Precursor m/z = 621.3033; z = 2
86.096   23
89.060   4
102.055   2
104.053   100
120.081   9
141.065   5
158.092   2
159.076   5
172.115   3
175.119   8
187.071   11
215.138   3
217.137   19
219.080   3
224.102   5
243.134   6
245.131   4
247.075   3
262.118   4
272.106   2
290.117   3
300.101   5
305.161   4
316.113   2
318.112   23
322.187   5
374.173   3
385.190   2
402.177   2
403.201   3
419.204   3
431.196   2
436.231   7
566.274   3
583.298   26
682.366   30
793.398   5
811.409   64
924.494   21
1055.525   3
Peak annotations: [(175.12, "y1"), (322.19, "y2"), (436.23, "y3"), (583.30, "y4"), (682.37, "y5"), (811.41, "y6"), (924.49, "y7"), (1055.53, "y8"), (187.07, "b2"), (318.11, "b3"), (431.20, "b4"), (158.09, "y1-NH3"), (305.16, "y2-NH3"), (419.20, "y3-NH3"), (566.27, "y4-NH3"), (793.40, "y6-H2O"), (300.10, "b3-H2O"), (159.08, "a2"), (290.12, "a3"), (403.20, "a4"), (215.14, "internal-IE-CO"), (217.14, "internal-MI-CO"), (219.08, "internal-DM-CO"), (243.13, "internal-IE"), (245.13, "internal-MI"), (247.08, "internal-DM"), (262.12, "internal-FN"), (374.17, "internal-MIE"), (86.10, "L/I immonium"), (102.06, "E immonium"), (104.05, "M immonium"), (120.08, "F immonium")]
Best hit: ADMIEVFNFR
How sure: 0.99
Mods: none
Formula: C56H84N14O16S
Calculated mass: 1240.5910 Da
Error: +0.8 ppm
Explained intensity: 94%
Backbone bonds with an ion: 8 of 9
Protein's organism: Helicobacter pylori

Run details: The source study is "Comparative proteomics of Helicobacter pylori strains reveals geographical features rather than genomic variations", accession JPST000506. Conditions of this sample: organism: Helicobacter pylori. Digestion of the proteins employed trypsin.